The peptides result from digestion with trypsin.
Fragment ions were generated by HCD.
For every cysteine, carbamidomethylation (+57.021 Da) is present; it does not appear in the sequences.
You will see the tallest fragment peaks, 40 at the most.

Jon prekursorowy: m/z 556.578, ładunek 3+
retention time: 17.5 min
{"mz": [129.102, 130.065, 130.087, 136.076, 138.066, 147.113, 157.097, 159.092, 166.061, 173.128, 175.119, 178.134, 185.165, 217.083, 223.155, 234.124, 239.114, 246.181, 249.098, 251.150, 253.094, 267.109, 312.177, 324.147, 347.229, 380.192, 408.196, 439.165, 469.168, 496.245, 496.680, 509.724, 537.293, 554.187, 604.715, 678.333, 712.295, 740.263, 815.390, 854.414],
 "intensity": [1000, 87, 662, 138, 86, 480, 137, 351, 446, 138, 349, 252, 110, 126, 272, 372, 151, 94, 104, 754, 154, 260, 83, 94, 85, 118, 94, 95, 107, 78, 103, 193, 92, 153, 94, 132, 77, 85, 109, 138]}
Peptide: LHEGDDWHDTDTVK
Reliability: probable
Modifications: none
Calculated monoisotopic mass: 1666.7223 Da
Explained intensity: 50%
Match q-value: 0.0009
Observed mass: 1666.712 Da
Labelled peaks: y1-H2O (129.102), y1-NH3 (130.087), y1 (147.113), W immonium (159.092), a2 (223.155), y2 (246.181), b2 (251.150), y3 (347.229), b3 (380.192), y7^2 (408.196), HDTD internal (469.168), y6 (678.333), y7 (815.390)